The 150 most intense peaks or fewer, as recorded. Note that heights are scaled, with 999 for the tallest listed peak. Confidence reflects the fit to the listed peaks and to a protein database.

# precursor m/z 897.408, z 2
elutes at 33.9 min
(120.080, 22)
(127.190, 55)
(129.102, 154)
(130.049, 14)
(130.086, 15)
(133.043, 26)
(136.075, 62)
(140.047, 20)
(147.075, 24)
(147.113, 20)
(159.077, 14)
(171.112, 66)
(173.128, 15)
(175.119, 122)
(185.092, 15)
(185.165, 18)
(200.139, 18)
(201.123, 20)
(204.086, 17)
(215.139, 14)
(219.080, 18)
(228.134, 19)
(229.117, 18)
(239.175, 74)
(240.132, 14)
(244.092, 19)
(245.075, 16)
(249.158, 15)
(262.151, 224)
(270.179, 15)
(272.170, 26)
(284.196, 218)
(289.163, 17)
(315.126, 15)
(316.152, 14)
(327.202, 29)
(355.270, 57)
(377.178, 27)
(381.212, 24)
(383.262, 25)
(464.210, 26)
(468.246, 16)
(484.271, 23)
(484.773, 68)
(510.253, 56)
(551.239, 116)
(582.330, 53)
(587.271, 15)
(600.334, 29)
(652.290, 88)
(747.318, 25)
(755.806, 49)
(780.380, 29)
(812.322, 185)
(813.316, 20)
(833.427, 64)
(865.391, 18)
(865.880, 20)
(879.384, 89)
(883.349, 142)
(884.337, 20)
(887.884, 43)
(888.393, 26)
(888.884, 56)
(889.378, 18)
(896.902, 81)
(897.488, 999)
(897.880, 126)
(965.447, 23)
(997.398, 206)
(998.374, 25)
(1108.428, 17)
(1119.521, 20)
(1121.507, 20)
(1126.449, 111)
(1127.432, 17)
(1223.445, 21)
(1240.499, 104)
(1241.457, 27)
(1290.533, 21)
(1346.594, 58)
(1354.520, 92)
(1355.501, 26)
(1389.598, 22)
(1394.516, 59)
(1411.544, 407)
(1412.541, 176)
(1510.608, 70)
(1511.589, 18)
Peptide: IGIVGNNENAC(cam)TSSDSR
Chance of being right: 0.99
Next best: -
Modifications: carbamidomethylation on C11; Molecular formula: C69H116N24O30S; Intensity explained: 50%; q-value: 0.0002; Observed mass: 1792.801 Da
Peaks accounted for: 1411.54 (y13), 262.15 (y2), 284.20 (b3), 997.40 (y9), 812.32 (y7), 1412.54 (y13 iso1), 883.35 (y8), 175.12 (y1), 551.24 (y5), 1126.45 (y10), 1240.50 (y11), 1354.52 (y12), 652.29 (y6), 1510.61 (y14), 171.11 (b2), 1394.52 (y13-NH3), 355.27 (a4), 888.88 (precursor-NH3²⁺), 755.81 (y14²⁺), 327.20 (GIVG internal), 780.38 (b8-NH3), 377.18 (y3), 133.04 (imm. C(cam)), 464.21 (y4), 383.26 (b4), 965.45 (b10-NH3), 1223.45 (y11-NH3), 244.09 (NE internal), 889.38 (precursor-NH3²⁺ iso1), 1108.43 (y10-H2O), 315.13 (ENA internal), 270.18 (GIV internal)

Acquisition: The peptides result from digestion with trypsin. The data were collected using HCD fragmentation.